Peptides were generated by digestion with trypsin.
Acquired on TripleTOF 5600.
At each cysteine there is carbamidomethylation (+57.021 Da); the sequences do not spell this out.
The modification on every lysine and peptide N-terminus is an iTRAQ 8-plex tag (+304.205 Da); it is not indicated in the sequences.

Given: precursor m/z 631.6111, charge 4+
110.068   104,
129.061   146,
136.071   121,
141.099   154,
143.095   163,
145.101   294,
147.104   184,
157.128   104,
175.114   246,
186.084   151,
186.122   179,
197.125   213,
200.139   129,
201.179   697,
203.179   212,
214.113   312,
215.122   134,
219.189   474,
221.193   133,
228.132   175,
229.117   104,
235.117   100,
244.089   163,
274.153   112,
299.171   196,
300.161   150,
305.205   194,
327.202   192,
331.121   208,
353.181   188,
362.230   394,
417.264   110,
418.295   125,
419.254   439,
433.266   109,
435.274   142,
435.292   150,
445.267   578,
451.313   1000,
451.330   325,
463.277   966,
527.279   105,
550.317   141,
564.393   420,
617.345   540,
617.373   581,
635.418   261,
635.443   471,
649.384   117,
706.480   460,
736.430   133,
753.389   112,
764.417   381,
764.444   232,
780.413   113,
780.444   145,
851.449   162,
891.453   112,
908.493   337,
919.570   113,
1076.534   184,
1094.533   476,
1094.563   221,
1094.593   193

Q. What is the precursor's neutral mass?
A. M = (m/z − 1.00728) × 4 = 2522.415 Da.

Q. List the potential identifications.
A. {"GTPGFSGADLANLVNVAALK": "almost certain, 99%"}

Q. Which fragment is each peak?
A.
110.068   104 [?],
129.061   146 [?],
136.071   121 [?],
141.099   154 [?],
143.095   163 [?],
145.101   294 [?],
147.104   184 [?],
157.128   104 [?],
175.114   246 [?],
186.084   151 [AN internal],
186.122   179 [?],
197.125   213 [?],
200.139   129 [NL-28 internal],
201.179   697 [?],
203.179   212 [?],
214.113   312 [?],
215.122   134 [?],
219.189   474 [?],
221.193   133 [?],
228.132   175 [NL internal],
229.117   104 [DL internal],
235.117   100 [?],
244.089   163 [GAD internal],
274.153   112 [?],
299.171   196 [?],
300.161   150 [?],
305.205   194 [?],
327.202   192 [NLV internal],
331.121   208 [SGAD internal],
353.181   188 [?],
362.230   394 [b1],
417.264   110 [?],
418.295   125 [?],
419.254   439 [?],
433.266   109 [?],
435.274   142 [?],
435.292   150 [a2],
445.267   578 [b2-18],
451.313   1000 [y1],
451.330   325 [?],
463.277   966 [b2],
527.279   105 [?],
550.317   141 [?],
564.393   420 [y2],
617.345   540 [b4],
617.373   581 [?],
635.418   261 [?],
635.443   471 [y3],
649.384   117 [?],
706.480   460 [y4],
736.430   133 [?],
753.389   112 [?],
764.417   381 [b5],
764.444   232 [y12-17^2+],
780.413   113 [?],
780.444   145 [?],
851.449   162 [b6],
891.453   112 [?],
908.493   337 [?],
919.570   113 [y6],
1076.534   184 [b9-18],
1094.533   476 [b9],
1094.563   221 [?],
1094.593   193 [?]

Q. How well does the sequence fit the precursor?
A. By calculation the m/z is 631.6152, which means an error of -6.5 ppm.